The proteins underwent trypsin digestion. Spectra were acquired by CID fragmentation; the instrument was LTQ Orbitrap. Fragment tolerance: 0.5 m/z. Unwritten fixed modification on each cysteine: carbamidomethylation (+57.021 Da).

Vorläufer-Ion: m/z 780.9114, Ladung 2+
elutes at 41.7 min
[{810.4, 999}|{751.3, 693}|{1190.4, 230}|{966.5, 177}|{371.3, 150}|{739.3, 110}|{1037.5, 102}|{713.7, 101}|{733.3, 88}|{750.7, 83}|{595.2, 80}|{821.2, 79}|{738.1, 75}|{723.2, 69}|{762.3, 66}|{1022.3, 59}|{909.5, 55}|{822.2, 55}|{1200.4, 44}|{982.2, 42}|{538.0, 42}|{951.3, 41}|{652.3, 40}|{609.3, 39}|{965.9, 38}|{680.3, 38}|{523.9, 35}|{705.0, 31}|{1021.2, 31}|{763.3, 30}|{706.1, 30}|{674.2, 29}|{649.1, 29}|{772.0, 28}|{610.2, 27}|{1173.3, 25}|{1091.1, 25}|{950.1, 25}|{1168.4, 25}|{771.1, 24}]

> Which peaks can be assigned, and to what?
371.3  y3
810.4  y7
909.5  y8
966.5  y9
1037.5  y10
674.2  y12^2+
595.2  b6
652.3  b7
751.3  b8
1190.4  b12
733.3  b8-18
772.0  precursor-18^2+

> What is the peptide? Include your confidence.
* AAAFYAGVPENVPVR, 99%

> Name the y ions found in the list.
y3, y7, y8, y9, y10 and y12.

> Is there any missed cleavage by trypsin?
No missed cleavages.